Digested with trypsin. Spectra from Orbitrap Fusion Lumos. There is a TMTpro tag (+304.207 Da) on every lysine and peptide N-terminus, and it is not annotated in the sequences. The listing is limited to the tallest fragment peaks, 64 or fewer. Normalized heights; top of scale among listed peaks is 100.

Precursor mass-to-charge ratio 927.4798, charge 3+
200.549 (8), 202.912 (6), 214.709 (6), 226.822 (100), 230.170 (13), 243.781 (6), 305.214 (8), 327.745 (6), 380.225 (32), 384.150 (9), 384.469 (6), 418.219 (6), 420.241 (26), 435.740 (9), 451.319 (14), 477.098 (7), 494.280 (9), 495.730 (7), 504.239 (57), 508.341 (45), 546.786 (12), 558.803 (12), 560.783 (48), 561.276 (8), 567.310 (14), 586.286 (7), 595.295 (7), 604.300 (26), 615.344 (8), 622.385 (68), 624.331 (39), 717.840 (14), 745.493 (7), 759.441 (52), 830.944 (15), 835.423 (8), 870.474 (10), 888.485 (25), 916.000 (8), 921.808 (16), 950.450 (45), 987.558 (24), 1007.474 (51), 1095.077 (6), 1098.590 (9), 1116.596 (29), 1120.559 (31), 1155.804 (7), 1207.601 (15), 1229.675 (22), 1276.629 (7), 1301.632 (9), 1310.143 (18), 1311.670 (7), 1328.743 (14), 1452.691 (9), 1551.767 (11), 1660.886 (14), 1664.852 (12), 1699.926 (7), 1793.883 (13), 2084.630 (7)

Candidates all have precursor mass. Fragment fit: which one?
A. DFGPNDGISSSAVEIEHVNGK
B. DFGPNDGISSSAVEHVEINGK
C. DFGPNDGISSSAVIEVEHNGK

C, peptide DFGPNDGISSSAVIEVEHNGK.

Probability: 0.99
Annotation: intact tag = 305.214; y4++ = 380.225; internal-GPND = 384.150; b1+ = 420.241; y5-H2O++ = 435.740; y1+ = 451.319; y6++ = 494.280; y2+ = 508.341; y7++ = 558.803; b2+ = 567.310; y8++ = 615.344; y3+ = 622.385; b3+ = 624.331; y4+ = 759.441; y13++ = 830.944; b5+ = 835.423; y5-H2O+ = 870.474; y5+ = 888.485; y15++ = 916.000; p-NH3+++ = 921.808; b6+ = 950.450; y6+ = 987.558; b7+ = 1007.474; y7-H2O+ = 1098.590; y7+ = 1116.596; b8+ = 1120.559; b9+ = 1207.601; y8+ = 1229.675; y9+ = 1328.743; b12+ = 1452.691; b13+ = 1551.767; y13+ = 1660.886; b14+ = 1664.852; b15+ = 1793.883